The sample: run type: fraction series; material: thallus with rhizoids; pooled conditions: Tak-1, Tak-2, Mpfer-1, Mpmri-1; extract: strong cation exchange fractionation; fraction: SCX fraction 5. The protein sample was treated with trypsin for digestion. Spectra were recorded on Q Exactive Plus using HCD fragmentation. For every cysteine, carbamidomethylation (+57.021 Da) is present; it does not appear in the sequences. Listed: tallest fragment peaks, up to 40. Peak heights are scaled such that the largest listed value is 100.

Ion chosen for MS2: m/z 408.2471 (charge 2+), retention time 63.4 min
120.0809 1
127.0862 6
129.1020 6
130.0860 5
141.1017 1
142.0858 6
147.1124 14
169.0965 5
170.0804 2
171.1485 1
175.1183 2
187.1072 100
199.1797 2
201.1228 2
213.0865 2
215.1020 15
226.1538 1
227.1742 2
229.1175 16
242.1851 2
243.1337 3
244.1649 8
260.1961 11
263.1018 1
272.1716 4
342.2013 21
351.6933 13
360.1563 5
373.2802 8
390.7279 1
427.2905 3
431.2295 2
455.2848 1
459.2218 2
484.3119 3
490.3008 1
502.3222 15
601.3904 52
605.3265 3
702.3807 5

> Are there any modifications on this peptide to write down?
No modification to report.

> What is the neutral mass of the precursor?
814.480 Da. Working: subtract the proton mass 1.00728 from the m/z, then multiply by 2.

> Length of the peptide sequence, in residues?
Length: 7 residues.

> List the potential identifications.
  DVVELIK	0.99

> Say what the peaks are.
y(1)-H2O = 129.10 | y(1)-NH3 = 130.09 | y(1) = 147.11 | a(2) = 187.11 | int LI-CO = 199.18 | int VE-CO = 201.12 | b(2) = 215.10 | int LI = 227.17 | int VE = 229.12 | y(2)-H2O = 242.19 | int EL = 243.13 | y(2) = 260.20 | int VEL = 342.20 | y(3) = 373.28 | int VELI = 455.28 | y(4)-H2O = 484.31 | y(4) = 502.32 | y(5) = 601.39